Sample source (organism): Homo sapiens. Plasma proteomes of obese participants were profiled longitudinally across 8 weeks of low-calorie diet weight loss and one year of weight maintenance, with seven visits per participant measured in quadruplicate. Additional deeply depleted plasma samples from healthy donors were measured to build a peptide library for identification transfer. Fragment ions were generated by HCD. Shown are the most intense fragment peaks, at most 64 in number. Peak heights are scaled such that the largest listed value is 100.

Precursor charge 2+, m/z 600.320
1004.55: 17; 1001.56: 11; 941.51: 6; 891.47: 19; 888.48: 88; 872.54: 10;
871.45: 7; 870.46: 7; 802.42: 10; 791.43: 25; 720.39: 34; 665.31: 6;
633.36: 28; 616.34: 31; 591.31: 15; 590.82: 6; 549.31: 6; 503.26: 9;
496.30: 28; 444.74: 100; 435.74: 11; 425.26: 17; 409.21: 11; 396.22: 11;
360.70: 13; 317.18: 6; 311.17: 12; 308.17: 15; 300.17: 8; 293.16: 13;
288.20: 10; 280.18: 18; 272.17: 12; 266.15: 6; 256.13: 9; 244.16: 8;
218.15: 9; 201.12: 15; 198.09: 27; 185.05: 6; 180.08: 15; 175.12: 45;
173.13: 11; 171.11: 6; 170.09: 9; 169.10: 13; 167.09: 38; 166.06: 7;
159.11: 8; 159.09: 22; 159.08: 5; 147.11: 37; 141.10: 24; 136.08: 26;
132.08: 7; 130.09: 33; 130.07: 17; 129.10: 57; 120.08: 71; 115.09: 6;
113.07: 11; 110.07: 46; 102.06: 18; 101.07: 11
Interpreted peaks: 175.12 y1 | 288.20 y2 | 425.26 y3 | 496.30 y4 | 633.36 y5 | 317.18 y5(2+) | 720.39 y6 | 360.70 y6(2+) | 791.43 y7 | 396.22 y7(2+) | 888.48 y8 | 444.74 y8(2+) | 1001.56 y9 | 409.21 b4 | 870.46 y8-H2O | 871.45 y8-NH3 | 435.74 y8-H2O(2+) | 591.31 p-H2O(2+) | 141.10 internal PA-CO | 159.08 internal AS | 169.10 internal PA | 173.13 internal SL-CO | 201.12 internal SL | 256.13 internal PAS | 101.07 immonium Q | 110.07 immonium H
Call: (-17.03)-QSLPASHAHLR, probability 0.99
Modified residues: cyclisation to pyroglutamate on the N-terminus | Formula: C52H82N18O15 | Protein: Alpha-2-macroglobulin (A2M, P01023) | Location: 576-586 | Species: Homo sapiens | Observed mass: 1198.625 Da